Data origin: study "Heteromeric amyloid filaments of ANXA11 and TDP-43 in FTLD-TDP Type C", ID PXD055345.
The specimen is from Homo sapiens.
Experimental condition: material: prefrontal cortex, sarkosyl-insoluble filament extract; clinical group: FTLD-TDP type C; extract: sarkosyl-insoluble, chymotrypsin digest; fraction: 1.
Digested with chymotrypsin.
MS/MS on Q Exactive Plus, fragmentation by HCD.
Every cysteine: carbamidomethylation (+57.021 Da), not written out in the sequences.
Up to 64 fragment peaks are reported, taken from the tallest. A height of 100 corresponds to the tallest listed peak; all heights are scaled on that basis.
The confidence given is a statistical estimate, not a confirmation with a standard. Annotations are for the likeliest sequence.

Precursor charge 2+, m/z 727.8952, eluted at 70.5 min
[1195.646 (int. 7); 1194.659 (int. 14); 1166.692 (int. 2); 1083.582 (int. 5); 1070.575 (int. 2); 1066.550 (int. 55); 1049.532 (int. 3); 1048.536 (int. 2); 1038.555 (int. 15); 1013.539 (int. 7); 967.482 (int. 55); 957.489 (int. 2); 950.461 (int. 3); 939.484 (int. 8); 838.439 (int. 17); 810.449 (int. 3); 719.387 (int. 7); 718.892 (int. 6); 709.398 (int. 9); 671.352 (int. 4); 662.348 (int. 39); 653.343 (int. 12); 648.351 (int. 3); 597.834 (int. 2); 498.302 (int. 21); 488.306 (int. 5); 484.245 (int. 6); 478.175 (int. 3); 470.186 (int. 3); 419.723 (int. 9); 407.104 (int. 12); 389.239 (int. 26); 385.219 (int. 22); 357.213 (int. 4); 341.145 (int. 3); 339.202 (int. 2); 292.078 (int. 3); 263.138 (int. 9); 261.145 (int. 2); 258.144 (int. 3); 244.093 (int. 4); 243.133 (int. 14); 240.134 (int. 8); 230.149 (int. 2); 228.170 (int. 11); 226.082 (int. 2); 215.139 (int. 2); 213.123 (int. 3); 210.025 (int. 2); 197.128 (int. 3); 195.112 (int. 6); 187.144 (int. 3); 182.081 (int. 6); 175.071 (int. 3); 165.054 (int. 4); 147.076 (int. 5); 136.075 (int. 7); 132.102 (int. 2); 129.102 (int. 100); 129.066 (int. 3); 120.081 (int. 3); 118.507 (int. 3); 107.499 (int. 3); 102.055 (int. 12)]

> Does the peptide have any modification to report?
No, there is none to report.

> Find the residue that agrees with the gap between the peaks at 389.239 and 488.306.
Peak-to-peak difference 99.067; matches valine (V), residue mass 99.068.

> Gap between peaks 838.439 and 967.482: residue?
Subtraction gives 129.043, which matches the residue mass of glutamate (E) (129.043).

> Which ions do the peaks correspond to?
imm(E) (102.06); y1 (132.10); internal-NE-H2O (226.08); internal-VK (228.17); internal-KE-CO (230.15); internal-KE-H2O (240.13); y2-H2O (243.13); internal-NE (244.09); internal-KE (258.14); y2 (261.15); internal-EVK-H2O (339.20); internal-PNE (341.15); internal-EVK (357.21); b3 (385.22); y3 (389.24); b7²⁺ (419.72); internal-PNEE (470.19); b8²⁺ (484.25); y4 (488.31); b4 (498.30); b11-H2O²⁺ (653.34); b11²⁺ (662.35); b6 (709.40); p-H2O²⁺ (718.89); p-NH3²⁺ (719.39); a7 (810.45); b7 (838.44); y8-H2O (939.48); b8-NH3 (950.46); y8 (957.49); b8 (967.48); a9 (1038.56); b9-H2O (1048.54); b9-NH3 (1049.53); b9 (1066.55); y9 (1070.58)

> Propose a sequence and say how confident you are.
RIDLPNEEVKEL
ID confidence: 0.99
Other possibilities: n/a

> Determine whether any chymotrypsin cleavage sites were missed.
No, none.

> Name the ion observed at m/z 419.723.
m/z 419.723 is identified as b7²⁺, representing the first 7 residues (RIDLPNE), charge 2+.